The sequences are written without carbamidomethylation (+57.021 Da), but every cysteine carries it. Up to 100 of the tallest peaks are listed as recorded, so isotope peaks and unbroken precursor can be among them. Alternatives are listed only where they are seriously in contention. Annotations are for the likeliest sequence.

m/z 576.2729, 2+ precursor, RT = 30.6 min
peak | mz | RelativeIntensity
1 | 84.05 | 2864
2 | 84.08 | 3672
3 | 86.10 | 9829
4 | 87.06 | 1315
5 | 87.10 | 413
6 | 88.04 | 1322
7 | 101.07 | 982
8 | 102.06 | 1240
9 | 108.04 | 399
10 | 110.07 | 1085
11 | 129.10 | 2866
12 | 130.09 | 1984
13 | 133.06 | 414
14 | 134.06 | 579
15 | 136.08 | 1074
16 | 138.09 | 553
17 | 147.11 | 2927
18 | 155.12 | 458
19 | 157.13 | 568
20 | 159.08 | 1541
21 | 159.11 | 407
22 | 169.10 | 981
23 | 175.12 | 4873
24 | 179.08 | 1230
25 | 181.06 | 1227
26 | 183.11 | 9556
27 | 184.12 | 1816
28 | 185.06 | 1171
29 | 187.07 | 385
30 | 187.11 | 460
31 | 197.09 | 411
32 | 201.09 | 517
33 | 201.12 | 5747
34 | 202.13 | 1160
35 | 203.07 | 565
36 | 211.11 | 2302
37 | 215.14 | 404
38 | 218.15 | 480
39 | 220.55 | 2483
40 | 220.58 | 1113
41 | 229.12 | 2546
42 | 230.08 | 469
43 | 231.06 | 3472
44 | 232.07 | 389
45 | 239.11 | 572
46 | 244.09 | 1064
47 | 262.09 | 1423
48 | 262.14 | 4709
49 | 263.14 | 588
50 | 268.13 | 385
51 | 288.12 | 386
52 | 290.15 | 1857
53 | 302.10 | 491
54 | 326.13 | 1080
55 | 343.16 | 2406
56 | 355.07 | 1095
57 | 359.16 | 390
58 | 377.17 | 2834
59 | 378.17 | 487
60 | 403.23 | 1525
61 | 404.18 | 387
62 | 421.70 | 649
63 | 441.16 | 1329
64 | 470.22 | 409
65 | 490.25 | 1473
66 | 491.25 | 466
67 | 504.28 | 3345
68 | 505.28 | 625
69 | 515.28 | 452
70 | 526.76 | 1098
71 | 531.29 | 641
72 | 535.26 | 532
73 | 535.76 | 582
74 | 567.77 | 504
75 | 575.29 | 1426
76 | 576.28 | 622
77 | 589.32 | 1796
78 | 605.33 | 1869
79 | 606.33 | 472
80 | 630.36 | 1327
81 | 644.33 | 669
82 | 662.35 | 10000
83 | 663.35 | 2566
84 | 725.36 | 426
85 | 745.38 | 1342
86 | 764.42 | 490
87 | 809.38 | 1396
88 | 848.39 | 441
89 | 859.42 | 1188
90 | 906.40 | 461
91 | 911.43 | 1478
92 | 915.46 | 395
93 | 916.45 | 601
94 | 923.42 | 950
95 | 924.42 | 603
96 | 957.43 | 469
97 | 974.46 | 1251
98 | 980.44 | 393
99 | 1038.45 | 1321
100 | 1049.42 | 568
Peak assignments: y_1 +R at 175.12 | y_2 +D at 290.15 | y_3 +I at 403.23 | y_4 +T at 504.28 | y_5 +T at 605.33 | y_6 +G at 662.35 | y_7 +M(+15.99) at 809.38 | y_8 +N at 923.42 | y_9 +D at 1038.45 | b_2 +LD at 229.12 | b_3 +N at 343.16 | y_6-H2O at 644.33 | y_7-CH4SO at 745.38 | y_8-CH4SO at 859.42 | y_8-NH3 at 906.40 | y_9-CH4SO at 974.46 | b_2-H2O at 211.11 | b_3-NH3 at 326.13 | a_2 at 201.12 | precursor-NH3^2+ at 567.77 | immonium L/I at 86.10 | immonium N at 87.06 | immonium D at 88.04 | immonium L/I iso1 at 87.10 | a_2 iso1 at 202.13 | y_4 iso1 at 505.28 | y_5 iso1 at 606.33 | y_6 iso1 at 663.35 | y_8 iso1 at 924.42
Possible sequences:
1. LDNM(+15.99)GTTIDR (almost certain, 99%)
Mods: oxidation on M4; Elemental formula: C45H78N14O19S; Calculated monoisotopic mass: 1150.5288 Da; Mass error: +2.1 ppm; Observed mass: 1150.531 Da

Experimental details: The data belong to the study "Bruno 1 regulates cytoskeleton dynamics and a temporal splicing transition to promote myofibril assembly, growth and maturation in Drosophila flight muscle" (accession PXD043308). Sample source (organism): Drosophila melanogaster. Dissected flight muscle (30 flies per sample) processed with iST kit (trypsin); peptides separated on 25 cm C18 nanoLC column, 100 min gradient; Q Exactive HF, data-dependent top-10 acquisition, label-free. The sample: material: flight muscle. Digestion protease: trypsin. Data were collected with HCD fragmentation on Q Exactive HF.